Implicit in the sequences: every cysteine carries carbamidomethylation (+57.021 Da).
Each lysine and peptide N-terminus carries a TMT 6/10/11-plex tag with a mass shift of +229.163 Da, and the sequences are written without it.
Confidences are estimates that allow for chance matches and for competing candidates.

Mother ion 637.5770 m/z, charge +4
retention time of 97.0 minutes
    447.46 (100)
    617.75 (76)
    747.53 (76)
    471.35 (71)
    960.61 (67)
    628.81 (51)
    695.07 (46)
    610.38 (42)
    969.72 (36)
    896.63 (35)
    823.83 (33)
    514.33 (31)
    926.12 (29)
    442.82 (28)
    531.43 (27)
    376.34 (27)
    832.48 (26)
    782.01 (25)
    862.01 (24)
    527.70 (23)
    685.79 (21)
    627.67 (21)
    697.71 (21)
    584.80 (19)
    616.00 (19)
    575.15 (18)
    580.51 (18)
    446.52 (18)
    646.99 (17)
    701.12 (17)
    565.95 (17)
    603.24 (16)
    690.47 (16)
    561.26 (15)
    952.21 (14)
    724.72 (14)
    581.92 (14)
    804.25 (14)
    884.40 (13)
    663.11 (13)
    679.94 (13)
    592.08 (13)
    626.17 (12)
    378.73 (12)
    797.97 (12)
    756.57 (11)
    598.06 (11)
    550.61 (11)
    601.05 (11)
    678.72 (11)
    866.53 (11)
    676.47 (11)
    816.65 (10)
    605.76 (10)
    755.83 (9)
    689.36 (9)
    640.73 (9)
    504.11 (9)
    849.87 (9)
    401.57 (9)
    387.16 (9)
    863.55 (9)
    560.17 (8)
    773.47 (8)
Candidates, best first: unassigned

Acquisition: The sample under study is from Mus musculus. The sample: strain: Diversity Outbred; material: heart; mixed in run: 10 mice of ages 6, 12 and 18 months, both sexes. The proteins were cleaved with trypsin. The spectra come from Orbitrap Fusion, and fragmentation was by CID. Fragments were measured at unit resolution, so match them within 0.5 m/z.